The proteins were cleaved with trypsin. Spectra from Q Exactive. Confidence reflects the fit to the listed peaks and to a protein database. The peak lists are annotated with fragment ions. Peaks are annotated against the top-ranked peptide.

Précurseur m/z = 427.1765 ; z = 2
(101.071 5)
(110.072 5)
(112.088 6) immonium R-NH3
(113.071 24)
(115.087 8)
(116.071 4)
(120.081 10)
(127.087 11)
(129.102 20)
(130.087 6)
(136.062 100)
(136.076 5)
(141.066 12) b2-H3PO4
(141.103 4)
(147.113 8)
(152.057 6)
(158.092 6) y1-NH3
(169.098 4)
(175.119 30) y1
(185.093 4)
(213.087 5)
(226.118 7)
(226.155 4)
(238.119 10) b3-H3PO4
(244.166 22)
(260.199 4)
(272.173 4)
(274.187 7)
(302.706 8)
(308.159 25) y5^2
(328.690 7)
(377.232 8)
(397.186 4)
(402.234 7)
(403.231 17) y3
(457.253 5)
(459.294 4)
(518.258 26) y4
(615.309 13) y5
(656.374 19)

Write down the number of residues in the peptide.
The peptide is 7 residues long.

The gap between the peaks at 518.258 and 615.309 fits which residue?
Observed 97.051, residue mass 97.053, matched to proline (P).

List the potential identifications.
S[Phospho]APDLDR (prob. 0.99)

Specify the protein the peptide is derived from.
EF hand domain-containing protein (NCU02115, Q7SCY9), residues 62 to 68.

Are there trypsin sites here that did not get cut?
None.

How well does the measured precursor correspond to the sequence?
The calculated m/z is 427.1762, so the error is +0.7 ppm.